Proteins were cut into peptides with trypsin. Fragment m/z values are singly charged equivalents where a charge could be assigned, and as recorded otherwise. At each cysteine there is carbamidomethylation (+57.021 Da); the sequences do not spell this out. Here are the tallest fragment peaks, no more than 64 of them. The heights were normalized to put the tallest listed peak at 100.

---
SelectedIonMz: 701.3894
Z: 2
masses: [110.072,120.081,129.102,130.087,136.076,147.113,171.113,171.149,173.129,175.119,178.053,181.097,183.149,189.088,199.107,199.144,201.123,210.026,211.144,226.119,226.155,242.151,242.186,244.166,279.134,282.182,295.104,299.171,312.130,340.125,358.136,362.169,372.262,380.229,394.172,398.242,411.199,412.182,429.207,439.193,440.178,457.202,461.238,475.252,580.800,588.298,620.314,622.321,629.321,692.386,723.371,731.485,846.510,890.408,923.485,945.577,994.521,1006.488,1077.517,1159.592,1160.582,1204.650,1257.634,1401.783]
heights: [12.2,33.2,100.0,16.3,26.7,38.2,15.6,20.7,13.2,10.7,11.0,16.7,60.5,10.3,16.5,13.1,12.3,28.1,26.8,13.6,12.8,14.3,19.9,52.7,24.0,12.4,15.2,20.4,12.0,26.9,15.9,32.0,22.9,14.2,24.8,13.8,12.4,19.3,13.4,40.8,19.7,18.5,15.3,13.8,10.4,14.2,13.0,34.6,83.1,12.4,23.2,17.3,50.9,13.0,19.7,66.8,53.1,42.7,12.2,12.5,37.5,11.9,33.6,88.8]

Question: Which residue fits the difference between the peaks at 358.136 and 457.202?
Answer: The gap comes to 99.066. The residue that fits is valine (V), residue mass 99.068.

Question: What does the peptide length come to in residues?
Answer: 13 residues long.

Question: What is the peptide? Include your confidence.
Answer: EGGNVVDFVLKPK 0.99

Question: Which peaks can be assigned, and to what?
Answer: y1 147.113 | y2 244.166 | y3 372.262 | y6 731.485 | y7 846.510 | y8 945.577 | b4 358.136 | b5 457.202 | y1-H2O 129.102 | y1-NH3 130.087 | y2-H2O 226.155 | b4-H2O 340.125 | b5-H2O 439.193 | b5-NH3 440.178 | a5 429.207 | precursor-H2O(2+) 692.386 | precursor 1401.783 | internal-VDF 362.169 | internal-VVDF 461.238 | internal-DFVL 475.252 | immonium F 120.081

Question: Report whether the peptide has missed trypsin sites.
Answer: Zero.